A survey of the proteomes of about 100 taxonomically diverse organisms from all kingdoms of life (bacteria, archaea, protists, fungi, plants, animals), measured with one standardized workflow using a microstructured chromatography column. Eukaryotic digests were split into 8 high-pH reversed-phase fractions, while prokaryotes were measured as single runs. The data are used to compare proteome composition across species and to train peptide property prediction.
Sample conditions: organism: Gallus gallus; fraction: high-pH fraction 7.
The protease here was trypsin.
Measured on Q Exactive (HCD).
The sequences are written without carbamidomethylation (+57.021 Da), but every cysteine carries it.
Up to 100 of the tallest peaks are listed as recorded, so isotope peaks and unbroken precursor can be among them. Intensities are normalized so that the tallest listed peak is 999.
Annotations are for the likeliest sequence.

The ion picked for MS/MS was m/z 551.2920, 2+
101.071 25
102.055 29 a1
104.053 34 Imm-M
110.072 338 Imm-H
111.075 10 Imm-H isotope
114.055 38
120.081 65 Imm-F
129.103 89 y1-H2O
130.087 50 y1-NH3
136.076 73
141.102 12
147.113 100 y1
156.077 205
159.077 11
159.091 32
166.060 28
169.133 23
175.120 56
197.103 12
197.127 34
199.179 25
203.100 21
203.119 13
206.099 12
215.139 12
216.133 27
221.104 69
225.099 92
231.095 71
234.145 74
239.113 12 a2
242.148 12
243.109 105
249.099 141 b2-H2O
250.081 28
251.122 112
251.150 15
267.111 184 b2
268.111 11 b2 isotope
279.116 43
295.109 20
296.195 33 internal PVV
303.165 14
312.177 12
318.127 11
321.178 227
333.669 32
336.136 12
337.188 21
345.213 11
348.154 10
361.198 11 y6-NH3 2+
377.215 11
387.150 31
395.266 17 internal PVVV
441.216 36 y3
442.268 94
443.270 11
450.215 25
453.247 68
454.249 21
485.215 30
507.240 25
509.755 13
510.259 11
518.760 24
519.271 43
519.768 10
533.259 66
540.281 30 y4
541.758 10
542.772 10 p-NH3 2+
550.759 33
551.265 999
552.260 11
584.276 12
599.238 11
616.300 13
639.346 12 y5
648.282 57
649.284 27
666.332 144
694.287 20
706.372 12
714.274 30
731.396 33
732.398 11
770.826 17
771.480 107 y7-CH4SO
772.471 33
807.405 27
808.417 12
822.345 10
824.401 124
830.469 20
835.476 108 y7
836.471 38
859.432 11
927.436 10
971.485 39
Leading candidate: EHPVVVFM(ox)K
Assignment confidence: 99%
Modified residues: oxidation on M8
Calculated monoisotopic mass: 1100.5689 Da
Bonds covered: 5 of 8
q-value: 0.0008
Species: Gallus gallus
Measured neutral mass: 1100.569 Da
Residues whose order the peaks leave open: E1-H2, P3-V4, F7-M8